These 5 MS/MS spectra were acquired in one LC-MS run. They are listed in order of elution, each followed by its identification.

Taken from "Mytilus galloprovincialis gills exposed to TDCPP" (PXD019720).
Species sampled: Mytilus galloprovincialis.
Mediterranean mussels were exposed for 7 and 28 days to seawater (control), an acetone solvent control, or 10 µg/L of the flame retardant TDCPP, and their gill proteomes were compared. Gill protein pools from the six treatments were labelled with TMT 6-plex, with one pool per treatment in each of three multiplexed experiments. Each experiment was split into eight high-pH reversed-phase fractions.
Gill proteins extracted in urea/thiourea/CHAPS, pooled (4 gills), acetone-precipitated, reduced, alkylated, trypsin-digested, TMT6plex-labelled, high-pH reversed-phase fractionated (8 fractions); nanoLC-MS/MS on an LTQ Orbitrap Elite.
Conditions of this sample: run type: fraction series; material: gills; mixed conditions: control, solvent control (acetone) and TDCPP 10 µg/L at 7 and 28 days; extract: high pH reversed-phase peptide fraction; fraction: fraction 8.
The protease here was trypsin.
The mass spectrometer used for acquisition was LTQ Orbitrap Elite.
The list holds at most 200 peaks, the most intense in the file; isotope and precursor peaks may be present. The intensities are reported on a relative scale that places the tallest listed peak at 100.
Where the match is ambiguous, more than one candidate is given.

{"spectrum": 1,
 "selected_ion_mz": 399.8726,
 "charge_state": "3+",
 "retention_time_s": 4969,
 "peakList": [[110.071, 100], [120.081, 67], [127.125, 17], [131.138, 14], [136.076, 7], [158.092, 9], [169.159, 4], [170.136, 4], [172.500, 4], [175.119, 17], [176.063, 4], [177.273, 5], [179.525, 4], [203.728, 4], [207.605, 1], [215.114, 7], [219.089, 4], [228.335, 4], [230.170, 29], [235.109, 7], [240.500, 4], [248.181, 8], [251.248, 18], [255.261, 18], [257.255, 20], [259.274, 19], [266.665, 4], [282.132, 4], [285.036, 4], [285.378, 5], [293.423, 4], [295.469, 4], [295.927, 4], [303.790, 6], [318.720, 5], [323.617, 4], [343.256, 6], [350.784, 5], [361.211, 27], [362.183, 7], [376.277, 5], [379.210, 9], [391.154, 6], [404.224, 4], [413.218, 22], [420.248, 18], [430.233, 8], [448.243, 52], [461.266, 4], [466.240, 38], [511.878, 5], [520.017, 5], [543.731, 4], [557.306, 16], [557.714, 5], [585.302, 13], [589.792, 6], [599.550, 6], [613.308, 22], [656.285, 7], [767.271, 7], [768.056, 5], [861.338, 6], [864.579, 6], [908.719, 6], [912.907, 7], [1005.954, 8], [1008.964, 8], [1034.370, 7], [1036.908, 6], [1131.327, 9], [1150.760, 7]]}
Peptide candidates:
- [TMT6plex]-MSHFSFGR (99%)
Formula: C51[13C]4H81N14[15N]O13S
Error: -0.3 ppm
Assigned peaks: [(175.12, "y1"), (379.21, "y3"), (466.24, "y4"), (613.31, "y5"), (361.21, "b1"), (448.24, "b2"), (585.30, "b3"), (158.09, "y1-NH3"), (215.11, "y2-NH3"), (362.18, "y3-NH3"), (430.23, "b2-H2O"), (420.25, "a2"), (557.31, "a3"), (235.11, "int FS"), (110.07, "imm(H)"), (120.08, "imm(F)"), (230.17, "cleaved tag"), (127.13, "reporter ion"), (131.14, "reporter ion")]

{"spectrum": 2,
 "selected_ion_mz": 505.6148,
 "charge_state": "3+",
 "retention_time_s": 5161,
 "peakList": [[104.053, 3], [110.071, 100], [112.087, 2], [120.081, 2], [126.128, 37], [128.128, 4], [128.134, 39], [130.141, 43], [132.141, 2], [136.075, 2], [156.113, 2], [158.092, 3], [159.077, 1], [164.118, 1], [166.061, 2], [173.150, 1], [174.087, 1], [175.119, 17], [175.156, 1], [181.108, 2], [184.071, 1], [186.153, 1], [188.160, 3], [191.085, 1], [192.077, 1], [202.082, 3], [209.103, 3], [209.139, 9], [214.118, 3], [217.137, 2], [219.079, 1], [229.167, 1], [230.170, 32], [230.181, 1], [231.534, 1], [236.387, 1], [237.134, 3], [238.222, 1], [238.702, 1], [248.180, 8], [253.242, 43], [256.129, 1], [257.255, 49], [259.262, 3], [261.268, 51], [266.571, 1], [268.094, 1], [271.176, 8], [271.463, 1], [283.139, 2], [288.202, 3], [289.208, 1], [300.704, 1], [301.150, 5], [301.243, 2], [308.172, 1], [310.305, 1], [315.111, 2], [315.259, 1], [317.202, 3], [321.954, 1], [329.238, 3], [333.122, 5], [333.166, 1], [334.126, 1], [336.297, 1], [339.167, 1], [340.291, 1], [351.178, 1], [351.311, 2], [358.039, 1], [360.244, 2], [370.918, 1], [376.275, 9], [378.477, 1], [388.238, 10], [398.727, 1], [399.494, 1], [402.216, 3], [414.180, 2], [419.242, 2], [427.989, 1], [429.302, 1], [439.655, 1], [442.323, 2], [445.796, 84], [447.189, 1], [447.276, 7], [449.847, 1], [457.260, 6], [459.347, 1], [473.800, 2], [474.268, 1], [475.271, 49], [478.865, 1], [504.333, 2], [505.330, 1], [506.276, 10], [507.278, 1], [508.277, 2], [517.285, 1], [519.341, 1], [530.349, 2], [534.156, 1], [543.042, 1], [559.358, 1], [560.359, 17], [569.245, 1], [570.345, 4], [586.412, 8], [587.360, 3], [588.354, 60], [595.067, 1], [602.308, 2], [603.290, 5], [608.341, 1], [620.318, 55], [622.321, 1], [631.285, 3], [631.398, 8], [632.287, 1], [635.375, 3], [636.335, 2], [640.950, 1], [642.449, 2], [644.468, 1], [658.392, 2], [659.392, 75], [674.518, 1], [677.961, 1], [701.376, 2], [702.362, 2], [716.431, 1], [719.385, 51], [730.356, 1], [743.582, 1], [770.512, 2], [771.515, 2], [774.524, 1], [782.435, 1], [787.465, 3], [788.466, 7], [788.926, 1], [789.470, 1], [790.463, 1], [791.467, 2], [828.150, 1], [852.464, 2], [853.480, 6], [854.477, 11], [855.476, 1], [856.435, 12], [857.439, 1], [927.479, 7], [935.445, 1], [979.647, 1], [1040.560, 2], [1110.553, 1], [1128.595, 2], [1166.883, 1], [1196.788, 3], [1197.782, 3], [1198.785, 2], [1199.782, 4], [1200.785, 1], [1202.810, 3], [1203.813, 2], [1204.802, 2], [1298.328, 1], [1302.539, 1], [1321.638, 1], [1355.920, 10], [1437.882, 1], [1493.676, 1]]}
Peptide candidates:
- [TMT6plex]-SASLAHVNSMLR (99%)
Formula: C61[13C]4H112N19[15N]O19S
Error: -0.8 ppm
Assigned peaks: [(175.12, "y1"), (288.20, "y2"), (419.24, "y3"), (620.32, "y5"), (719.39, "y6"), (927.48, "y8"), (1040.56, "y9"), (317.20, "b1"), (388.24, "b2"), (475.27, "b3"), (588.35, "b4"), (659.39, "b5"), (398.73, "b6++"), (158.09, "y1-NH3"), (271.18, "y2-NH3"), (402.22, "y3-NH3"), (602.31, "y5-H2O"), (603.29, "y5-NH3"), (701.38, "y6-H2O"), (702.36, "y6-NH3"), (457.26, "b3-H2O"), (570.35, "b4-H2O"), (360.24, "a2"), (447.28, "a3"), (560.36, "a4"), (631.40, "a5"), (159.08, "int AS"), (174.09, "int NS-CO"), (181.11, "int AH-CO"), (184.07, "int NS-H2O"), (191.09, "int SM-CO"), (202.08, "int NS"), (209.10, "int AH"), (209.14, "int HV-CO"), (214.12, "int VN"), (219.08, "int SM"), (237.13, "int HV"), (283.14, "int VNS-H2O"), (301.15, "int VNS"), (308.17, "int AHV"), (315.11, "int NSM-H2O"), (333.12, "int NSM"), (351.18, "int HVN"), (104.05, "imm(M)"), (110.07, "imm(H)"), (112.09, "imm(R-NH3)"), (230.17, "cleaved tag"), (126.13, "reporter ion"), (128.13, "reporter ion"), (128.13, "reporter ion"), (130.14, "reporter ion"), (289.21, "y2 isotope"), (334.13, "int NSM isotope")]

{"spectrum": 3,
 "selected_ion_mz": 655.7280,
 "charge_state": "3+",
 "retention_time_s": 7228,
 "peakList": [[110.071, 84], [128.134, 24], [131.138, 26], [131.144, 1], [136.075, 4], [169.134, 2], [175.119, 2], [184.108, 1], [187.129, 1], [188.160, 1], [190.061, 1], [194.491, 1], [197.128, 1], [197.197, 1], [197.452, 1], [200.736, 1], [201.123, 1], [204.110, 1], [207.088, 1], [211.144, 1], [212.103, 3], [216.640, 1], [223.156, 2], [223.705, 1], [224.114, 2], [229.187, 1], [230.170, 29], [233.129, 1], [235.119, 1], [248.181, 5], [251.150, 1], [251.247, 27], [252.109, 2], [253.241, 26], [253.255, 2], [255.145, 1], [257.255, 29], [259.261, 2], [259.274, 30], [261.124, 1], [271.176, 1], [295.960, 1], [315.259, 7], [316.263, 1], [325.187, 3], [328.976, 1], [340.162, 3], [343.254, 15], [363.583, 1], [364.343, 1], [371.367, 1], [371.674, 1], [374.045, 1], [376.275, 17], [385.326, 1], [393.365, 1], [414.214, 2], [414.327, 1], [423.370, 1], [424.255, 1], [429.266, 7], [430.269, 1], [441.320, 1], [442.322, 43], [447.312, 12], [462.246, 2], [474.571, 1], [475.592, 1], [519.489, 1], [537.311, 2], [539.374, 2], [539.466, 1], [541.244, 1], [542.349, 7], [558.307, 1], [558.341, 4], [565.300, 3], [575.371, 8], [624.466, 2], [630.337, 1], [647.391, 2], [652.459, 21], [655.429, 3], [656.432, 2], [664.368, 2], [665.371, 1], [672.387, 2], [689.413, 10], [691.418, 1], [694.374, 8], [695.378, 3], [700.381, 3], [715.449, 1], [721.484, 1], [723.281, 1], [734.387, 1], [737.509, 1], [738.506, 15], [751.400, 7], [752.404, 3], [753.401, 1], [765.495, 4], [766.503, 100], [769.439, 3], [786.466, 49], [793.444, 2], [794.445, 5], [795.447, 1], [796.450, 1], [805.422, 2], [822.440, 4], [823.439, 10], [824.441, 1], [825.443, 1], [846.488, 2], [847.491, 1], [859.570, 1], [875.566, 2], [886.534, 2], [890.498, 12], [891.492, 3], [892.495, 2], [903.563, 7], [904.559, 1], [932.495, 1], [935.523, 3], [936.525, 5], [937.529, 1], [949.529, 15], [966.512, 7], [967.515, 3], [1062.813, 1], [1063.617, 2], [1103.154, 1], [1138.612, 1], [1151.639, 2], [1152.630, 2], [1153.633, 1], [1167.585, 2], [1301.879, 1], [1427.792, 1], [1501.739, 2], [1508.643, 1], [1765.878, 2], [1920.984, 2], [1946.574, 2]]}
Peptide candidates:
- [TMT6plex]-IVPLNHLYPNQAK[TMT6plex] (99%)
Formula: C86[13C]8H151N21[15N]2O22
Error: +0.4 ppm
Assigned peaks: [(376.28, "y1"), (447.31, "y2"), (575.37, "y3"), (689.41, "y4"), (786.47, "y5"), (949.53, "y6"), (343.25, "b1"), (442.32, "b2"), (539.37, "b3"), (652.46, "b4"), (766.50, "b5"), (903.56, "b6"), (558.34, "y3-NH3"), (672.39, "y4-NH3"), (769.44, "y5-NH3"), (932.50, "y6-NH3"), (886.53, "b6-NH3"), (315.26, "a1"), (414.33, "a2"), (624.47, "a4"), (738.51, "a5"), (875.57, "a6"), (169.13, "int VP-CO"), (184.11, "int PN-CO"), (197.13, "int VP"), (211.14, "int PL"), (212.10, "int PN"), (223.16, "int HL-CO"), (224.11, "int NH-CO"), (233.13, "int YP-CO"), (251.15, "int HL"), (252.11, "int NH"), (261.12, "int YP"), (325.19, "int PLN"), (340.16, "int PNQ"), (414.21, "int HLY"), (424.26, "int VPLN"), (462.25, "int PLNH"), (110.07, "imm(H)"), (136.08, "imm(Y)"), (230.17, "cleaved tag"), (128.13, "reporter ion"), (131.14, "reporter ion"), (131.14, "reporter ion"), (316.26, "a1 isotope"), (904.56, "b6 isotope")]

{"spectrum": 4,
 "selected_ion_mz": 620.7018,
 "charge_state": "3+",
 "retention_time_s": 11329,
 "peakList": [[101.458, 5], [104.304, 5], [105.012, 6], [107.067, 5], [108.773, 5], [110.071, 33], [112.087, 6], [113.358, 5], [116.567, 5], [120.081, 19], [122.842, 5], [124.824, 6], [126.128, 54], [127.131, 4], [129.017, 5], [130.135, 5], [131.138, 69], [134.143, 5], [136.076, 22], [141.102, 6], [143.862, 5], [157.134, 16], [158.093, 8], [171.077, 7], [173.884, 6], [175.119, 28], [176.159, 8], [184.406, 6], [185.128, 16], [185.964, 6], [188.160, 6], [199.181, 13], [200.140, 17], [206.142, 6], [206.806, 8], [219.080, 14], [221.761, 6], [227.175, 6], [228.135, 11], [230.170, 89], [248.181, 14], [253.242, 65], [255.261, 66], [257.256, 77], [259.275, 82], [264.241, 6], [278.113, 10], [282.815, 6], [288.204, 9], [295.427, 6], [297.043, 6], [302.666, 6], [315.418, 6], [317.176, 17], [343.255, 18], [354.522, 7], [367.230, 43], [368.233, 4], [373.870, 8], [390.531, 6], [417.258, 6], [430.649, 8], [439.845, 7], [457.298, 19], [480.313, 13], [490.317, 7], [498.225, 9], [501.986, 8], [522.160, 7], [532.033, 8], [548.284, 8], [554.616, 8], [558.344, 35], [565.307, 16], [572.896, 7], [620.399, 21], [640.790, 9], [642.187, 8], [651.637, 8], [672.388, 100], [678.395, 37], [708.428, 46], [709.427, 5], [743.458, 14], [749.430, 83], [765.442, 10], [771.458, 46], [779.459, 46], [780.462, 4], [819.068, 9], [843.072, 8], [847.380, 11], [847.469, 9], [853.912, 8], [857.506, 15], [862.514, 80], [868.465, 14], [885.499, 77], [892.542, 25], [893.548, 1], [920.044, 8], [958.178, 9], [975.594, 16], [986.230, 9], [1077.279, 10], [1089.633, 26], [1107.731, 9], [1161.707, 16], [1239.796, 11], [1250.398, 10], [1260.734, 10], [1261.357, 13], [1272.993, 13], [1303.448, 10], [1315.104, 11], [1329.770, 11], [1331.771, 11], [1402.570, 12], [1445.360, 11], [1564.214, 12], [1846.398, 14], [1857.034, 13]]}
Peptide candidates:
- [TMT6plex]-INTNVNILALYNLR (99%)
Formula: C81[13C]4H143N22[15N]O23
Error: +0.2 ppm
Assigned peaks: [(175.12, "y1"), (288.20, "y2"), (565.31, "y4"), (678.40, "y5"), (749.43, "y6"), (862.51, "y7"), (975.59, "y8"), (1089.63, "y9"), (343.26, "b1"), (457.30, "b2"), (558.34, "b3"), (672.39, "b4"), (771.46, "b5"), (885.50, "b6"), (158.09, "y1-NH3"), (548.28, "y4-NH3"), (868.47, "b6-NH3"), (743.46, "a5"), (857.51, "a6"), (112.09, "imm(R-NH3)"), (136.08, "imm(Y)"), (230.17, "cleaved tag"), (126.13, "reporter ion"), (127.13, "reporter ion"), (130.14, "reporter ion"), (131.14, "reporter ion")]

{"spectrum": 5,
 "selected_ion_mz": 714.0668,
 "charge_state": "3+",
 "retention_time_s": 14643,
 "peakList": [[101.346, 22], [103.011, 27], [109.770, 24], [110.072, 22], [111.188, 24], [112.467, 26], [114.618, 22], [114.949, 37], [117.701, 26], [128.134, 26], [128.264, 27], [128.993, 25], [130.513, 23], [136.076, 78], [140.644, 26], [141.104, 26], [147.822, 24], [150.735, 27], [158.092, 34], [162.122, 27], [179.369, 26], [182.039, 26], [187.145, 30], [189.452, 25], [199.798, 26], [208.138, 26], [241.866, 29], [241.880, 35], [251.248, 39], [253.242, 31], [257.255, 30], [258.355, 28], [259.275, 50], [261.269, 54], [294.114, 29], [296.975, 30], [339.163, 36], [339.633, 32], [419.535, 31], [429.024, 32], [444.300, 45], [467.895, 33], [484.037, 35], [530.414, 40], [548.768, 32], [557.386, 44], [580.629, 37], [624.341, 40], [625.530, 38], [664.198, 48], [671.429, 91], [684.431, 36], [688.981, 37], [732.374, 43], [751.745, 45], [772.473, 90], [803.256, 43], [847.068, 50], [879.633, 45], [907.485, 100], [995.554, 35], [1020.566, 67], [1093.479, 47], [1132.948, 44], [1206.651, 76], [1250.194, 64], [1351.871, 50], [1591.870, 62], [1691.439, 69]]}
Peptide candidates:
- [TMT6plex]-ITLNTYNALFELLTER (90%)
Formula: C95[13C]4H159N22[15N]O29
Error: +0.3 ppm
Assigned peaks: [(907.49, "y7"), (1020.57, "y8"), (444.30, "b2"), (557.39, "b3"), (671.43, "b4"), (772.47, "b5"), (158.09, "y1-NH3"), (136.08, "imm(Y)"), (128.13, "reporter ion")]